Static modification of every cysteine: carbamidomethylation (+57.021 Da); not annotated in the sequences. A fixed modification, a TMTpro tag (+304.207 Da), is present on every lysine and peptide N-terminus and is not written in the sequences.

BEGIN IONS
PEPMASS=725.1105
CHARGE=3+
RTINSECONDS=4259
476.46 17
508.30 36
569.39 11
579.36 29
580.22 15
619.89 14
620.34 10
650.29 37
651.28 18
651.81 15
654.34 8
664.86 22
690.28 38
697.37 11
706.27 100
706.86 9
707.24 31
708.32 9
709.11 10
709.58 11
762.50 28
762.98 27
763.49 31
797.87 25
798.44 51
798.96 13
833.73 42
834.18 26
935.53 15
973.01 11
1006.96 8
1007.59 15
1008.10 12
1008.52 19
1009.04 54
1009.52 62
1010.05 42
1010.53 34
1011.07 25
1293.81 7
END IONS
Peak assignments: 508.30 is y(2), 579.36 is y(3), 650.29 is y(4), 763.49 is y(5), 935.53 is y(7), 476.46 is b(3)++, 569.39 is b(4)++, 619.89 is b(5)++, 706.27 is b(7)++, 762.50 is b(8)++, 798.44 is b(9)++, 833.73 is b(10)++, 709.58 is a(1), 697.37 is b(7)-NH3++ or b(7)-H2O++, 580.22 is y(3) isotope, 651.28 is y(4) isotope
Putative IDs:
1. KLTWTGDIAAGK: 99%
Formula: C81[13C]21H168N18[15N]6O26; Bonds covered: 7 of 11; Protein: Internalin, putative (KY5_5654, A0A291QGE2); Position in protein: 689-700; Organism: Streptomyces formicae; Order not fixed by the main ion series: K1-T3, G6-D7, G11-K12

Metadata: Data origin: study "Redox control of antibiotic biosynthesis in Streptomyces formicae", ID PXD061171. This sample is of Streptomyces formicae origin. Sample details: material: whole-cell biomass; medium: SFM agar; time: 5 days growth. Digestion enzyme: trypsin. Recorded with CID fragmentation (instrument: Orbitrap Eclipse). The fragment scans are low resolution (about ±0.5 m/z).